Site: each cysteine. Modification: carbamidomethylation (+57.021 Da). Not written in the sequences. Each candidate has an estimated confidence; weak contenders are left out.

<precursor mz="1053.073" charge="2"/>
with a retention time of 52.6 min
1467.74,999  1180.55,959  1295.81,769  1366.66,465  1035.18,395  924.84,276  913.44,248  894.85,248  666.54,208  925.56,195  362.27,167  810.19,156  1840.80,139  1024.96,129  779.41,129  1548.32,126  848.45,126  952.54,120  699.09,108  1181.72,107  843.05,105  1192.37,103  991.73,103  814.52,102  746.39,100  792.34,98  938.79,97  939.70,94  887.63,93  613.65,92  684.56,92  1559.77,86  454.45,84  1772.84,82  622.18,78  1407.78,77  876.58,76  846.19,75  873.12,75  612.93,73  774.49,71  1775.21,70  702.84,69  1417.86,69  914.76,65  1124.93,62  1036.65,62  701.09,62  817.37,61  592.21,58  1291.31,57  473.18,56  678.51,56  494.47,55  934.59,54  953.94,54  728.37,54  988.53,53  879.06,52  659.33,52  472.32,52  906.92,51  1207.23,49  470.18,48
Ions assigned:
y7 701.09
b7-H2O 792.34
b7 810.19
y8 814.52
y17-H2O(2+) 848.45
y9 913.44
y18(2+) 914.76
b8 925.56
y12 1180.55
y12 M+1 1181.72
b11 1192.37
b12 1291.31
y13 1295.81
y14 1366.66
y15 1467.74
Likeliest peptide: IYDM(ox)VTADPAVVLGEIALAK
Confidence in the match: 90%
Molecular formula: C95H157N21O30S
Bonds covered: 8 of 19
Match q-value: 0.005
Species: Anaerotignum neopropionicum
Residues whose order the peaks leave open: I1-Y2, D3-V5, P9-V11, G14-K20

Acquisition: The study covers Acetobacterium wieringae and Anaerotignum neopropionicum DSM 3847. The sample: strain: Acetobacterium wieringae strain JM + Anaerotignum neopropionicum DSM 3847; material: cell pellet; treatment: carbon monoxide with 20 mM acetate; medium: basal medium with 1 mM formate, 0.1 g/L yeast extract, 20 mM acetate, CO/N2/CO2 (50:30:20) headspace; time: day 15; extract: SDS lysate, in-gel trypsin digest; fraction: gel slice 2. The protease here was trypsin. Peptides were fragmented with CID and the spectra were recorded on LTQ Orbitrap. Expect fragment mass errors of up to 0.5 m/z.